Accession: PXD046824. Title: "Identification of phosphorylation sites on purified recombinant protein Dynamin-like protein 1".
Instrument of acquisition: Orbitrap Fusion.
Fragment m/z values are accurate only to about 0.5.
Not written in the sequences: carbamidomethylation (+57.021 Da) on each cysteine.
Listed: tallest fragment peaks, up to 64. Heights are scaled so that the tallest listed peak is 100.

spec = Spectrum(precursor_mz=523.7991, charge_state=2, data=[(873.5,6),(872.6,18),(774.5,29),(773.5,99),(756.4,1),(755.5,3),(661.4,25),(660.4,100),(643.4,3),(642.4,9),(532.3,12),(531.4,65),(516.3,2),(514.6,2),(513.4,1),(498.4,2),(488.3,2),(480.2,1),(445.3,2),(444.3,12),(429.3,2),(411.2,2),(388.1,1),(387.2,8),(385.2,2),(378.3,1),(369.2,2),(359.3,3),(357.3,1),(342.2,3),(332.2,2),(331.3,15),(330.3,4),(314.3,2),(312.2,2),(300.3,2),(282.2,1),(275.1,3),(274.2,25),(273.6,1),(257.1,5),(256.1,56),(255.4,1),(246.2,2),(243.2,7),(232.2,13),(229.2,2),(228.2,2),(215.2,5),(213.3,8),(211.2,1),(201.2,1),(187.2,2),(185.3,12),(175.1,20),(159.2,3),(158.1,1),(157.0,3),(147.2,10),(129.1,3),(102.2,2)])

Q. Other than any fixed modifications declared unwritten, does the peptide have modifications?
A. Yes. To report: oxidation on M5.

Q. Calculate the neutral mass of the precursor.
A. First m/z − 1.00728, then × 2: 1045.584 Da.

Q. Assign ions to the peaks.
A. 175.1: y1, 331.3: y2, 256.1: b2, 369.2: b3, 498.4: b4, 872.6: b7, 387.2: y6-H2O(2+), 129.1: a1

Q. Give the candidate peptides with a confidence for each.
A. RVIEM(ox)ARR
Match confidence: fairly confident
Other possibilities: SSVLESLVGR - doubtful

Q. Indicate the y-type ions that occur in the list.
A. y1 and y2.